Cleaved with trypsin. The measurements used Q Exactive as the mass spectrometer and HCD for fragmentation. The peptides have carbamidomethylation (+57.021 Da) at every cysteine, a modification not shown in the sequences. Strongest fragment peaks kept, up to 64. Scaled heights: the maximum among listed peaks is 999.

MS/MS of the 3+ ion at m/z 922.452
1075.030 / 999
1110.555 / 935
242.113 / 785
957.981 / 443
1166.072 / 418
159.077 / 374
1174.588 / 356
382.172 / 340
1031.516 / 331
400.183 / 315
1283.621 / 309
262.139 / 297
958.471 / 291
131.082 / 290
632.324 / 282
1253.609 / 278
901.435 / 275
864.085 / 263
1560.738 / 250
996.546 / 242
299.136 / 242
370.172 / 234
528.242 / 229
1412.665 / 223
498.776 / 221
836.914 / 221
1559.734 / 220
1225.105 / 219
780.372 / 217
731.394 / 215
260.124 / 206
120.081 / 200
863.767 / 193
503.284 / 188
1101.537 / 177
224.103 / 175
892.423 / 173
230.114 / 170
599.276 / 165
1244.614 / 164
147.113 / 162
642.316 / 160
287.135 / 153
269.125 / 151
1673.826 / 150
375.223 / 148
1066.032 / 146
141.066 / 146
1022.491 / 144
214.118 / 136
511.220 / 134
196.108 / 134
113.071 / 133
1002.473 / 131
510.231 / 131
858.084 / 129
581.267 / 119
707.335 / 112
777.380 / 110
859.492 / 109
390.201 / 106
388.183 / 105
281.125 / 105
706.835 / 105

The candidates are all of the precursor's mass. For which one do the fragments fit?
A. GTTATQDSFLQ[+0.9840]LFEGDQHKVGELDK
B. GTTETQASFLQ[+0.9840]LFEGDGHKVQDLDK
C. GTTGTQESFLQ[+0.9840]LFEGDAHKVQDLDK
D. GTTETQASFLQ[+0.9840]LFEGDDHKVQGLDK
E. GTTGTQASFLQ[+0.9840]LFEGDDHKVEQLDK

The peptide is GTTGTQASFLQ[+0.9840]LFEGDDHKVEQLDK (E). The matched b and y ions number 7 for A, 6 for B, 10 for C, 6 for D and 26 for E.

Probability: 98%
Assigned peaks: 147.113 y1; 262.139 y2; 375.223 y3; 503.284 y4; 632.324 y5; 731.394 y6; 859.492 y7; 996.546 y8; 498.776 y8++; 1283.621 y11; 642.316 y11++; 1412.665 y12; 706.835 y12++; 1559.734 y13; 780.372 y13++; 836.914 y14++; 901.435 y15++; 957.981 y16++; 1031.516 y17++; 1075.030 y18++; 1110.555 y19++; 1174.588 y20++; 1225.105 y21++; 1253.609 y22++; 159.077 b2; 260.124 b3; 892.423 y15-H2O++; 1066.032 y18-H2O++; 1101.537 y19-H2O++; 1166.072 y20-NH3++; 1244.614 y22-H2O++; 141.066 b2-H2O; 242.113 b3-H2O; 299.136 b4-H2O; 400.183 b5-H2O; 528.242 b6-H2O; 599.276 b7-H2O; 131.082 a2; 230.114 TQ internal; 269.125 GTQ-H2O internal; 287.135 GTQ internal; 388.183 TGTQ internal; 390.201 FLQ[+0.9840] internal; 120.081 F immonium; 707.335 y12++ M+1; 1560.738 y13 M+1